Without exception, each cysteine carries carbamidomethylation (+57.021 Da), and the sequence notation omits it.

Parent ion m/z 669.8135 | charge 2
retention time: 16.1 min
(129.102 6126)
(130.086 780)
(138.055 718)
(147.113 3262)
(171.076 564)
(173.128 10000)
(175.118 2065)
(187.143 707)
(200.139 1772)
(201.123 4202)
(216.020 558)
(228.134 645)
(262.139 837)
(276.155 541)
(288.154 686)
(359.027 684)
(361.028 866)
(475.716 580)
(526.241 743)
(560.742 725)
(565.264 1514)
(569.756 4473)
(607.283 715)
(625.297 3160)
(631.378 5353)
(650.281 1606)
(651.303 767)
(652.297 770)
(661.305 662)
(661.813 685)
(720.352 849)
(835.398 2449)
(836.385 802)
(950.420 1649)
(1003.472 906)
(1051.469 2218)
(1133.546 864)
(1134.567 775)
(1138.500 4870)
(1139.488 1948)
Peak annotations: 147.113 = y1 +K, 262.139 = y2 +D, 650.281 = y5 +EMQ, 835.398 = y7 +GK, 950.420 = y8 +D, 475.716 = y8++, 1051.469 = y9 +T, 526.241 = y9++, 1138.500 = y10 +S, 569.756 = y10++, 201.123 = b2 +SL, 288.154 = b3 +S, 129.102 = y1-H2O, 130.086 = y1-NH3, 560.742 = y10-H2O++, 173.128 = a2, 661.305 = precursor-NH3++, 661.813 = precursor-NH3++ isotope
Match: SLSTDGKEMQDK [99%]
Modifications: none; Elemental formula: C53H91N15O23S; Error: -0.6 ppm; Intensity explained: 63%; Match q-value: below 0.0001; From protein: Vacuolar protein sorting-associated protein 35 (100120819, A0A7M7G6D6); Location: 685-696; Taxon: Nasonia vitripennis; Observed mass: 1337.612 Da

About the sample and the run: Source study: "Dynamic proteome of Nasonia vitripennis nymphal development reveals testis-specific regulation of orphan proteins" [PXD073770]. Sample species: Nasonia vitripennis. The digest was prepared with trypsin. Recorded on Q Exactive HF.